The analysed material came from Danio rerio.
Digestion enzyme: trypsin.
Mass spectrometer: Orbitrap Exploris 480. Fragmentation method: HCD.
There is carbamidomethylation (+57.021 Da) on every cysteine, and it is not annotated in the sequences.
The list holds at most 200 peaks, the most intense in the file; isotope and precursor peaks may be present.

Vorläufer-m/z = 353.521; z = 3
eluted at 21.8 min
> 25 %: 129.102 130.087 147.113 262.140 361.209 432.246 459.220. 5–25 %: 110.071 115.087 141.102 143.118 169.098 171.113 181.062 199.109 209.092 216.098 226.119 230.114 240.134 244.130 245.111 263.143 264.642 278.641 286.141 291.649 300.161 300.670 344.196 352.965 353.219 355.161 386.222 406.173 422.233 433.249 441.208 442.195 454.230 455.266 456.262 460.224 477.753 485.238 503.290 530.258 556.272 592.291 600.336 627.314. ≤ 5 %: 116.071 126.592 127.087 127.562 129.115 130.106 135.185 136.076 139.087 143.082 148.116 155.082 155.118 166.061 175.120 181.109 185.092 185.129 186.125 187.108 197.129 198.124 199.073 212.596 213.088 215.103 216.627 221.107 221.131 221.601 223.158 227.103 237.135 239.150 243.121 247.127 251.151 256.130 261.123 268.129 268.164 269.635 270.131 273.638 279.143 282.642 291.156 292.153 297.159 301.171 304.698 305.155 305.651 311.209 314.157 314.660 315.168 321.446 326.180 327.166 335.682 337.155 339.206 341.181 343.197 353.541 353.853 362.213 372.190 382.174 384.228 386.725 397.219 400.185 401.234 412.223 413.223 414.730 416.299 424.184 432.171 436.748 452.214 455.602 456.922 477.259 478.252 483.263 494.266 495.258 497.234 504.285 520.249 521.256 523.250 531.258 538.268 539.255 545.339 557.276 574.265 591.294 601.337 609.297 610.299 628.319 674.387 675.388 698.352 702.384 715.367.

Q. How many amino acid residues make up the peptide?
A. The peptide is 10 residues long.

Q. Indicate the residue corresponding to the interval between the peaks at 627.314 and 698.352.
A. Gap: 71.038 | Match: alanine (A) | Residue mass: 71.037

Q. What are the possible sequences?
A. SQKDPAAVDK
Estimated probability: 0.99

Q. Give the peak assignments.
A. 147.113 (y1); 262.140 (y2); 361.209 (y3); 181.109 (y3^2+); 432.246 (y4); 216.627 (y4^2+); 600.336 (y6); 300.670 (y6^2+); 715.367 (y7); 422.233 (y8^2+); 216.098 (b2); 344.196 (b3); 459.220 (b4); 230.114 (b4^2+); 556.272 (b5); 278.641 (b5^2+); 627.314 (b6); 314.157 (b6^2+); 698.352 (b7); 129.102 (y1-H2O); 130.087 (y1-NH3); 244.130 (y2-H2O); 245.111 (y2-NH3); 343.197 (y3-H2O); 477.259 (y9-H2O^2+); 477.753 (y9-NH3^2+); 199.073 (b2-NH3); 326.180 (b3-H2O); 327.166 (b3-NH3); 441.208 (b4-H2O); 442.195 (b4-NH3); 221.107 (b4-H2O^2+); 221.601 (b4-NH3^2+); 538.268 (b5-H2O); 269.635 (b5-H2O^2+); 270.131 (b5-NH3^2+); 609.297 (b6-H2O); 305.155 (b6-H2O^2+); 115.087 (int AA-CO); 141.102 (int PA-CO); 143.082 (int AA); 143.118 (int AV-CO); 169.098 (int PA); 171.113 (int AV); 185.092 (int DP-CO); 187.108 (int VD-CO); 213.088 (int DP); 215.103 (int VD); 240.134 (int PAA); 286.141 (int AVD); 339.206 (int PAAV); 341.181 (int KDP); 355.161 (int DPAA); 372.190 (int QKD); 412.223 (int KDPA); 454.230 (int PAAVD); 130.106 (y1-H2O M+1); 148.116 (y1 M+1); 263.143 (y2 M+1); 279.143 (b5^2+ M+1); 301.171 (y6^2+ M+1); 362.213 (y3 M+1); 413.223 (int KDPA M+1); 433.249 (y4 M+1); 460.224 (b4 M+1); 478.252 (y9-NH3^2+ M+1); 557.276 (b5 M+1); 601.337 (y6 M+1); 628.319 (b6 M+1)

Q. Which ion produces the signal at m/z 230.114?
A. m/z 230.114 is identified as b4^2+, representing the first 4 residues (SQKD), charge 2+.

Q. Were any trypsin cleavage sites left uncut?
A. Uncut after K3; total 1.

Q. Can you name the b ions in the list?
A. b2, b3, b4, b5, b6 and b7.

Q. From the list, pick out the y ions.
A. y1, y2, y3, y4, y6, y7 and y8.